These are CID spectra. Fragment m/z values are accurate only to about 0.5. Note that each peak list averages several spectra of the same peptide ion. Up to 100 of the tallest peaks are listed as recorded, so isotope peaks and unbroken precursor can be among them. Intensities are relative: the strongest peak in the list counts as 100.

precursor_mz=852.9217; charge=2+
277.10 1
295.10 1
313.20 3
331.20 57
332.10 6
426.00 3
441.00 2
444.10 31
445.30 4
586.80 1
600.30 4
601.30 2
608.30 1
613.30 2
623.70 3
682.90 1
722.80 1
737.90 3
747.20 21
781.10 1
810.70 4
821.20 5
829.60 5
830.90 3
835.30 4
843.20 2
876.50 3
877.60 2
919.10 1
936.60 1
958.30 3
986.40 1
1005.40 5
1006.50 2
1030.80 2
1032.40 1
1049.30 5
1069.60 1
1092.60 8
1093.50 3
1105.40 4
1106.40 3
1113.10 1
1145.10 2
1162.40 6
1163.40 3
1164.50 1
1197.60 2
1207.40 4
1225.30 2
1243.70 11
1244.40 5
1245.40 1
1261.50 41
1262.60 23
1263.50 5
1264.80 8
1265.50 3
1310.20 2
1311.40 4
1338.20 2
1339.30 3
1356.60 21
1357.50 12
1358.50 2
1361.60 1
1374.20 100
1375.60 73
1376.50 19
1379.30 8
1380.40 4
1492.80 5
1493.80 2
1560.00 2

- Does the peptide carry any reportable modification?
  Yes, it has oxidation on M10.

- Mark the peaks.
  313.20 = y3-H2O; 331.20 = y3; 444.10 = y4; 445.30 = y4 13C; 600.30 = y6; 613.30 = b6; 747.20 = y7; 876.50 = y8; 877.60 = y8 13C; 958.30 = b9; 1005.40 = y9; 1006.50 = y9 13C; 1092.60 = y10; 1093.50 = y10 13C; 1105.40 = b10; 1106.40 = b10 13C; 1162.40 = b11; 1163.40 = b11 13C; 1207.40 = y11; 1243.70 = b12-H2O; 1261.50 = b12; 1262.60 = b12 13C; 1264.80 = y12; 1356.60 = b13-H2O; 1357.50 = b13-H2O 13C; 1379.30 = y13; 1380.40 = y13 13C; 1492.80 = y14; 1493.80 = y14 13C

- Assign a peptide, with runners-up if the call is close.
  VILDGDSEEM(ox)GVIPSK
P(correct): 99%
Also possible: none found

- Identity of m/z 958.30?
  The signal at m/z 958.30 is annotated b9: the first 9 residues (VILDGDSEE), charge 1+.

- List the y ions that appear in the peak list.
  y3, y4, y6, y7, y8, y9, y10, y11, y12, y13 and y14.

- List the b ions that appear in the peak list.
  b6, b9, b10, b11 and b12.